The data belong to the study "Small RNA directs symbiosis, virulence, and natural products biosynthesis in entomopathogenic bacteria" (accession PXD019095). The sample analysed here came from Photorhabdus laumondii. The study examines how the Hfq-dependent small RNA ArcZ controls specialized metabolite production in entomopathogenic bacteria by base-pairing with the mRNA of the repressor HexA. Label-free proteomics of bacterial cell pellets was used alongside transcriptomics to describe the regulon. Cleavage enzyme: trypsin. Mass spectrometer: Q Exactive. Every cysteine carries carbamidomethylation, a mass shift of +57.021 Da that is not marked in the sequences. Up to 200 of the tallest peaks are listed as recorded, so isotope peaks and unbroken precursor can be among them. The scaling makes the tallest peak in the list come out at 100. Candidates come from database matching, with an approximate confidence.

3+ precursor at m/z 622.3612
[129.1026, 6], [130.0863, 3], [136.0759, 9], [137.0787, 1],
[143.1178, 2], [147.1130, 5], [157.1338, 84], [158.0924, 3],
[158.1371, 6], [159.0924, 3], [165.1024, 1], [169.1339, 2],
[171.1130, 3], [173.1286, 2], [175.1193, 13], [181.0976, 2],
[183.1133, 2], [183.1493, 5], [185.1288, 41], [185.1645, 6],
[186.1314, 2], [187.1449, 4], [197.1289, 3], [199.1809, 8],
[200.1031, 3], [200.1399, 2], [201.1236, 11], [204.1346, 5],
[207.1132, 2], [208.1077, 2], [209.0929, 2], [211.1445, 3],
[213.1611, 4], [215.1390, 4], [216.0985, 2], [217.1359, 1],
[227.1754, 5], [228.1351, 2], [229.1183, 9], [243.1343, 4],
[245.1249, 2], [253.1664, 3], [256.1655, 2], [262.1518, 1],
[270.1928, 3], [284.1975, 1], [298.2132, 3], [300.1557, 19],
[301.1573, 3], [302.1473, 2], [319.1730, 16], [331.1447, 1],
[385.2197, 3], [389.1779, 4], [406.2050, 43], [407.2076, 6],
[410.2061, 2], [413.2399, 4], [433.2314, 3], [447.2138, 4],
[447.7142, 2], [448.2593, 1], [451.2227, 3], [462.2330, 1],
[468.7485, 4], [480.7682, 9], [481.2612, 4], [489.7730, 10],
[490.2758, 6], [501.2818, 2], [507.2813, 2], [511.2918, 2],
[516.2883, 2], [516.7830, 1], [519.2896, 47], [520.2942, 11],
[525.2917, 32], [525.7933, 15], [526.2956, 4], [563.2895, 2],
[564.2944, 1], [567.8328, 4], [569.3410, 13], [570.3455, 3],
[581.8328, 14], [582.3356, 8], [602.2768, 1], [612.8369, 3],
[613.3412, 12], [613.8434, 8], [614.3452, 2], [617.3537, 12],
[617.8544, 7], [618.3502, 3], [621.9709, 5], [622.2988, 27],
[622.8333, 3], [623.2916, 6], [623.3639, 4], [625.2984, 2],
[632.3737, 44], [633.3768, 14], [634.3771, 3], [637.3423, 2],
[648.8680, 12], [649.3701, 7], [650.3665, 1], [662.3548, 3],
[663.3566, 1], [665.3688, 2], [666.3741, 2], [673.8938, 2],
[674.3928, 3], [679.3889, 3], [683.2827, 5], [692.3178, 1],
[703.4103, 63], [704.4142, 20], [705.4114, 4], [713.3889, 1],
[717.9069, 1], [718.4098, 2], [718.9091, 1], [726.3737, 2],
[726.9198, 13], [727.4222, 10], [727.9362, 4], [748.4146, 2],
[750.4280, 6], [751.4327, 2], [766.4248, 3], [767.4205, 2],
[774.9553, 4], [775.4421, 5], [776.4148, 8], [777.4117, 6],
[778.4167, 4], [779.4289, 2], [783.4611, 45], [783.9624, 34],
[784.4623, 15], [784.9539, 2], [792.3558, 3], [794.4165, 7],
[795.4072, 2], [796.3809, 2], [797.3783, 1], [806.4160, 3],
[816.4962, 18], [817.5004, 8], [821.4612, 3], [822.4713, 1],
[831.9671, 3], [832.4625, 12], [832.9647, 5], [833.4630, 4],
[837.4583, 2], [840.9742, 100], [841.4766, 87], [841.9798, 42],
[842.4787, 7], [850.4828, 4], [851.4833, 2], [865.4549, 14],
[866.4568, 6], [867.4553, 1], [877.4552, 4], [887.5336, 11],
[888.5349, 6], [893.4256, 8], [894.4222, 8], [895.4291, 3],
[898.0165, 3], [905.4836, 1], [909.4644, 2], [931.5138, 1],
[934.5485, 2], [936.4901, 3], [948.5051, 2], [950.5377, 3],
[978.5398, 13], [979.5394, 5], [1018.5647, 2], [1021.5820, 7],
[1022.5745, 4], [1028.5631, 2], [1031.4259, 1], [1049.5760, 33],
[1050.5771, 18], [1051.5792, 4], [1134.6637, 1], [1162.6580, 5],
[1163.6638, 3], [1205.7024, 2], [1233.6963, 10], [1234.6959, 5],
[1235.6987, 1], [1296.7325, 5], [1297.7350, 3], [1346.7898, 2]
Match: ALDIRPPSQALALLSGSR - 99%
Calculated mass: 1864.0530 Da
Precursor mass error: +4.7 ppm
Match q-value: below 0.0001
Taxon: Photorhabdus laumondii
Measured neutral mass: 1864.062 Da
Residues whose order the peaks leave open: A1-L2, P6-S8
Peaks accounted for: 157.1338 a2 | 158.0924 y1-NH3 | 158.1371 a2 isotope | 173.1286 int(LS-CO) | 175.1193 y1 | 183.1133 int(LS-H2O) | 185.1288 b2 | 186.1314 b2 isotope | 199.1809 int(LL-CO) | 200.1031 int(QA) | 201.1236 int(LS) | 216.0985 int(SQ) | 227.1754 int(LL) | 229.1183 int(LD) | 245.1249 y2-NH3 | 256.1655 int(ALA) | 262.1518 y2 | 270.1928 int(IR) | 298.2132 int(LAL) | 300.1557 b3 | 301.1573 y3-H2O | 302.1473 y3-NH3 | 319.1730 y3 | 385.2197 int(DIR) | 389.1779 y4-NH3 | 406.2050 y4 | 407.2076 y4 isotope | 410.2061 int(PPSQ) | 413.2399 b4 | 480.7682 b9-H2O++ | 481.2612 b9-NH3++ | 489.7730 b9++ | 490.2758 b9++ isotope | 501.2818 y5-H2O | 516.2883 b10-H2O++ | 516.7830 b10-NH3++ | 519.2896 y5 | 520.2942 y5 isotope | 525.2917 b10++ | 525.7933 b10++ isotope | 526.2956 b10++ 2nd isotope | 569.3410 b5 | 570.3455 b5 isotope | 581.8328 b11++ | 582.3356 b11++ isotope | 617.3537 b12++ | 617.8544 b12++ isotope | 618.3502 b12++ 2nd isotope | 632.3737 y6 | 633.3768 y6 isotope | 634.3771 y6 2nd isotope | 648.8680 y13++ | 649.3701 y13++ isotope | 673.8938 b13++ | 674.3928 b13++ isotope | 703.4103 y7 | 704.4142 y7 isotope | 705.4114 y7 2nd isotope | 717.9069 y14-H2O++ | 718.4098 y14-NH3++ | 718.9091 y14-NH3++ isotope | 726.9198 y14++ | 727.4222 y14++ isotope | 727.9362 y14++ 2nd isotope | 774.9553 y15-NH3++ | 783.4611 y15++ | 783.9624 y15++ isotope | 784.4623 y15++ 2nd isotope | 784.9539 y15++ 3rd isotope | 816.4962 y8 | 817.5004 y8 isotope | 831.9671 y16-H2O++ | 832.4625 b8-H2O | 833.4630 b8-H2O isotope | 837.4583 b17-NH3++ | 840.9742 y16++ | 841.4766 y16++ isotope | 841.9798 y16++ 2nd isotope | 842.4787 y16++ 3rd isotope | 850.4828 b8 | 851.4833 b8 isotope | 887.5336 y9 | 888.5349 y9 isotope | 950.5377 a9 | 978.5398 b9 | 979.5394 b9 isotope | 1021.5820 a10 | 1022.5745 a10 isotope | 1049.5760 b10 | 1050.5771 b10 isotope | 1051.5792 b10 2nd isotope | 1134.6637 a11 | 1162.6580 b11 | 1163.6638 b11 isotope | 1205.7024 a12 | 1233.6963 b12 | 1234.6959 b12 isotope | 1235.6987 b12 2nd isotope | 1296.7325 y13 | 1297.7350 y13 isotope | 1346.7898 b13